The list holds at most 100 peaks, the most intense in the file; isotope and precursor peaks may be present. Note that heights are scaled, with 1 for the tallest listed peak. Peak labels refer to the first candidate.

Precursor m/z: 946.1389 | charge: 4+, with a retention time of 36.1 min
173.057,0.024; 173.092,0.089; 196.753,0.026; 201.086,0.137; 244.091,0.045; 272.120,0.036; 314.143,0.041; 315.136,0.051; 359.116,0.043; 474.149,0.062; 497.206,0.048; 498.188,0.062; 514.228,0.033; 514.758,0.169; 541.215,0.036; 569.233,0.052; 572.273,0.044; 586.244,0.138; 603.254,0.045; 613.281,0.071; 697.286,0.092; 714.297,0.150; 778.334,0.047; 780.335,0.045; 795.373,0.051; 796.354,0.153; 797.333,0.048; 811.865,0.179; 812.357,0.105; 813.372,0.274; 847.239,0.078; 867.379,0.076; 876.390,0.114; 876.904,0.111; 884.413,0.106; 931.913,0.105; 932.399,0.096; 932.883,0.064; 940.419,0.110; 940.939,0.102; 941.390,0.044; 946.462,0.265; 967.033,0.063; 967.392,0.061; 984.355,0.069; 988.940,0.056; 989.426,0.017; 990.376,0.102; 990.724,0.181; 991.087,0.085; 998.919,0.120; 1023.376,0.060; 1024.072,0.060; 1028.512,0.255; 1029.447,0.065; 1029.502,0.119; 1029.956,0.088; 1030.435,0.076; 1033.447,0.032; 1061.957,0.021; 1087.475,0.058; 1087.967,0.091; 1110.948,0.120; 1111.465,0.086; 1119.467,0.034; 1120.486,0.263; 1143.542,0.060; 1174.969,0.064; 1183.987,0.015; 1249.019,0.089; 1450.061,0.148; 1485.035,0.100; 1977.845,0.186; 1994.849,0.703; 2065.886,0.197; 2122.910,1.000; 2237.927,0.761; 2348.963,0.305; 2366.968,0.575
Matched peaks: 1028.512 [y8] | 514.758 [y8++] | 1143.542 [y9] | 572.273 [y9++] | 811.865 [y13++] | 876.390 [y14++] | 940.419 [y15++] | 1994.849 [y16] | 2065.886 [y17] | 1033.447 [y17++] | 2122.910 [y18] | 1061.957 [y18++] | 2237.927 [y19] | 1119.467 [y19++] | 2366.968 [y20] | 1183.987 [y20++] | 990.376 [y26+++] | 201.086 [b2] | 272.120 [b3] | 586.244 [b6] | 714.297 [b7] | 813.372 [b8] | 884.413 [b9] | 931.913 [y15-NH3++] | 1977.845 [y16-NH3] | 989.426 [y16-NH3++] | 1029.956 [y18-CH4SO++] | 1087.475 [y19-CH4SO++] | 1110.948 [y19-NH3++] | 2348.963 [y20-H2O] | 1174.969 [y20-H2O++] | 498.188 [b5-NH3] | 697.286 [b7-NH3] | 795.373 [b8-H2O] | 796.354 [b8-NH3] | 867.379 [b9-NH3] | 173.092 [a2] | 173.057 [internal-GD] | 244.091 [internal-EN] | 314.143 [internal-NAQ] | 359.116 [internal-AGDD]
What it could be:
1. AEAENAQVAGDDDEEDGADQEGM(ox)QFDPEKEFNHK: fairly confident, 90%
PTMs: oxidation on M23
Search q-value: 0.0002
Source protein: Eukaryotic translation initiation factor 2 subunit 1 (eIF2alpha, P41374)
Residues: 291-324
Protein's organism: Drosophila melanogaster
Neutral mass: 3780.526 Da
Residues whose order the peaks leave open: A1-E2, E4-A6, G10-E14, G22-F25, P27-K34

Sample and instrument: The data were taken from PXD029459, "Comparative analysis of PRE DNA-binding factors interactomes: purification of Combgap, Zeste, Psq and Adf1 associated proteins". Origin (species): Drosophila melanogaster. S2 nuclear extract immunoprecipitated with antibody-coupled protein A Sepharose, SDS elution, TCA precipitation, SDC reduction/alkylation, trypsin digestion, SDB-RPS StageTip cleanup; nanoLC C18 reverse phase, Orbitrap Fusion Lumos, DDA with HCD. The sample: strain: S2 cells; material: nuclear extract; extract: immunoprecipitation eluate. The protein sample was treated with trypsin for digestion. Run on Orbitrap Fusion Lumos.